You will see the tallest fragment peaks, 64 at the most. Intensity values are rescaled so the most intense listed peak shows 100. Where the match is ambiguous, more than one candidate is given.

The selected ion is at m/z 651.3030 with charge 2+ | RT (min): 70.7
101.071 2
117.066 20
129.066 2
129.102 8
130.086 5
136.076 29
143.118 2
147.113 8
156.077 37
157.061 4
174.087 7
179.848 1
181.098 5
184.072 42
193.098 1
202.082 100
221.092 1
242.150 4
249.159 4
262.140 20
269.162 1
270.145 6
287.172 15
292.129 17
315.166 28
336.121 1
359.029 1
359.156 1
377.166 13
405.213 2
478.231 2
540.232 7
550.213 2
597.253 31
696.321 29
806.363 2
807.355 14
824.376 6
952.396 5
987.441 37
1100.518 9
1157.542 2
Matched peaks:
101.071 immonium Q
117.066 a1
129.102 y1-H2O
130.086 y1-NH3
136.076 immonium Y
147.113 y1
174.087 a2
184.072 b2-H2O
193.098 int(GY-CO)
202.082 b2
221.092 int(GY)
262.140 y2
287.172 a3
292.129 int(YQ)
315.166 b3
336.121 int(GYD)
359.156 y3-H2O
377.166 y3
405.213 int(IYQ)
478.231 b4
540.232 y4
597.253 y5
696.321 y6
806.363 y7-H2O
807.355 y7-NH3
824.376 y7
987.441 y8
1100.518 y9
1157.542 y10
Putative peptide: (cam)-SGIYQVGYDDK - strong
Formula: C57H84N14O21
Precursor error: -1.6 ppm
Share of listed intensity explained: 86%

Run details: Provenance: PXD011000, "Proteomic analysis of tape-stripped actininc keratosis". The sample analysed here came from Homo sapiens. Sample conditions: material: skin stratum corneum (tape strip); clinical group: normal skin. The protease here was trypsin. Instrument and fragmentation method: Q Exactive, HCD.